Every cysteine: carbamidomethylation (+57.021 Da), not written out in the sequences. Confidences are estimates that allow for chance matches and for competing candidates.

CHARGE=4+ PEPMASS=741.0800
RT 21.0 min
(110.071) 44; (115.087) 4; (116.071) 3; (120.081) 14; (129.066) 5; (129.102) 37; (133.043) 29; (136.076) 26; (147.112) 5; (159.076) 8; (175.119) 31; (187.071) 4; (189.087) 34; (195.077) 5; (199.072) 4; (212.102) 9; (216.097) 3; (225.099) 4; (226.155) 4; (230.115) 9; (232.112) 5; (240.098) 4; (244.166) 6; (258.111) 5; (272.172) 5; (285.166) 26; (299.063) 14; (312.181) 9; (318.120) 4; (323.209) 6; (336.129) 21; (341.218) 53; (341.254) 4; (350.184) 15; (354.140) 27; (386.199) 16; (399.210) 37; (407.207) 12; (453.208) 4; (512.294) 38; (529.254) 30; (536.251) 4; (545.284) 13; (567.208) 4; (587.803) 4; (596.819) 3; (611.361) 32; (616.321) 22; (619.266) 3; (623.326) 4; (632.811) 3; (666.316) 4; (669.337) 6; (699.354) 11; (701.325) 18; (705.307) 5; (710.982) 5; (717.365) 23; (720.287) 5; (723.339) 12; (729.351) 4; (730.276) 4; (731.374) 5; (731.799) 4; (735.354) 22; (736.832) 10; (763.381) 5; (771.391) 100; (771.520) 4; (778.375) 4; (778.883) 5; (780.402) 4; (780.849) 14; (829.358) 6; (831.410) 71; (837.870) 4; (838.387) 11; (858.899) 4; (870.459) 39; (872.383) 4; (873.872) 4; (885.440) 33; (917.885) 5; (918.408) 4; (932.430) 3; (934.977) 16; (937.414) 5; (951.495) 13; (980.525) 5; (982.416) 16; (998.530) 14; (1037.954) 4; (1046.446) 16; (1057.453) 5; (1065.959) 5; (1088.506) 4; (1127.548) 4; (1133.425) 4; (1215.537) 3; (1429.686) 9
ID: RQPYATNPCKDNN[Deamidated]GGCEQVCVLSHR
Match confidence: 0.90
Other candidates: none found
Modified residues: deamidation on N13 | Mass error: -5.6 ppm | Matched intensity: 60% | Protein: Low-density lipoprotein receptor-related protein 2 (LRP2, P98164) | Residues: 655-679 | Organism: Homo sapiens | Neutral mass: 2960.291 Da | Order not shown by the fragments: R1-Q2, P3-Y4, P8-C9, K10-D11
Annotation: 175.119 (y(1)); 312.181 (y(2)); 399.210 (y(3)); 512.294 (y(4)); 611.361 (y(5)); 771.391 (y(6)); 386.199 (y(6)^2); 870.459 (y(7)); 998.530 (y(8)); 1127.548 (y(9)); 701.325 (y(12)^2); 937.414 (y(16)^2); 1065.959 (y(18)^2); 710.982 (y(18)^3); 285.166 (b(2)); 545.284 (b(4)); 616.321 (b(5)); 717.365 (b(6)); 831.410 (b(7)); 1088.506 (b(9)); 666.316 (b(11)^2); 723.339 (b(12)^2); 780.849 (b(13)^2); 837.870 (b(15)^2); 917.885 (b(16)^2); 982.416 (b(17)^2); 1046.446 (b(18)^2); 980.525 (y(8)-H2O); 1057.453 (y(18)-NH3^2); 699.354 (b(6)-H2O); 350.184 (b(6)-H2O^2); 407.207 (b(7)-H2O^2); 829.358 (b(15)-NH3^2); 736.832 (parent-NH3^4); 212.102 (int NP); 216.097 (int TN); 225.099 (int SH); 230.115 (int EQ-CO); 240.098 (int EQ-H2O); 258.111 (int EQ); 110.071 (immonium H); 133.043 (immonium C(cam)); 136.076 (immonium Y)

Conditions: The specimen is from Homo sapiens. Conditions of this sample: material: urine; clinical group: healthy; extract: protein fraction (ultrafiltration retentate, digested); fraction: fraction 7-9; method: LC-MS/MS, Q Exactive. The fragments were produced by HCD.